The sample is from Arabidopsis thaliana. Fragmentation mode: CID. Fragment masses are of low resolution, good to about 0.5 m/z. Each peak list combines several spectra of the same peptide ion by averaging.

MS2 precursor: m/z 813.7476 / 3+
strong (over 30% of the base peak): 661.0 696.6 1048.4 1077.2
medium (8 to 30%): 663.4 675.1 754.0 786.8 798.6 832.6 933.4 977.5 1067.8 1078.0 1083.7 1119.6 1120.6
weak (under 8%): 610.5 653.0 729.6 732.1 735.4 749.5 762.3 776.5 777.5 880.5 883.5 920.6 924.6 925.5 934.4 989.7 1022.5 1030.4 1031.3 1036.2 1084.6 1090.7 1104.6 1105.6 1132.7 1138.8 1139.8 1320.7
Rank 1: (+144.10)-EGNTEEEDK(+144.10)PVFLPYDLR
How sure: 0.99
PTMs: an iTRAQ 4-plex tag on the N-terminus and an iTRAQ 4-plex tag on K9
Chemical formula: C103[13C]6H167N25[15N]2O36
Calculated mass: 2438.2209 Da
Share of listed intensity explained: 54%
Fragment ions: y5+ (663.4); y6+ +L (776.5); y8+ +VF (1022.5); y9+ +P (1119.6); y10++ +K(+144.10) (696.6); y11++ +D (754.0); y17++ (1083.7); b7+ (933.4); b8+ +D (1048.4); b9+ +K(+144.10) (1320.7); b9++ (661.0); b12++ +PVF (832.6); b8-H2O+ (1030.4); b16-H2O++ (1067.8); b7+ 13C (934.4); y9+ 13C (1120.6)